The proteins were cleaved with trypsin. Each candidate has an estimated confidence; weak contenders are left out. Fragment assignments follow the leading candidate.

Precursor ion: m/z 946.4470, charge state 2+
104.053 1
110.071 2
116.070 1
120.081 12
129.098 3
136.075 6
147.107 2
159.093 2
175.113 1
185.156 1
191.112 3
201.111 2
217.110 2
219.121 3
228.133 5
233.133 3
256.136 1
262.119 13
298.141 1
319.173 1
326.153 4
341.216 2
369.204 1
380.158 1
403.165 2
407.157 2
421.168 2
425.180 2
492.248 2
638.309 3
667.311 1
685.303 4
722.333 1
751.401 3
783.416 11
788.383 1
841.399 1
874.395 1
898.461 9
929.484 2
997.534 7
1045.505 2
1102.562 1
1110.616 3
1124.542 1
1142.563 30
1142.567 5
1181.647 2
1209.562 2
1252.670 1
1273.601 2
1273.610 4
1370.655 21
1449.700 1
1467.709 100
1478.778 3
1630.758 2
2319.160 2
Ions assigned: 319.173 = y3 +GSR | 783.416 = y7 | 1045.505 = y9 +FD | 1142.563 = y10 +P | 1273.601 = y11 +M | 1370.655 = y12 +P | 1467.709 = y13 +P | 262.119 = b2 +FN | 425.180 = b3 +Y | 1124.542 = y10-H2O | 1449.700 = y13-H2O | 326.153 = PPM internal | 685.303 = PPMPFD internal | 104.053 = Imm-M | 120.081 = Imm-F | 136.075 = Imm-Y
Best candidate: FNYPPMPFDGFLFGSR - 99%
Modified residues: none
Theoretical neutral mass: 1890.8763 Da
Precursor error: +1.6 ppm
Backbone bonds with an ion: 8 of 15
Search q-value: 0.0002
Measured neutral mass: 1890.879 Da
Stretches of unproven order: F1-N2, F8-D9, G10-F13, G14-R16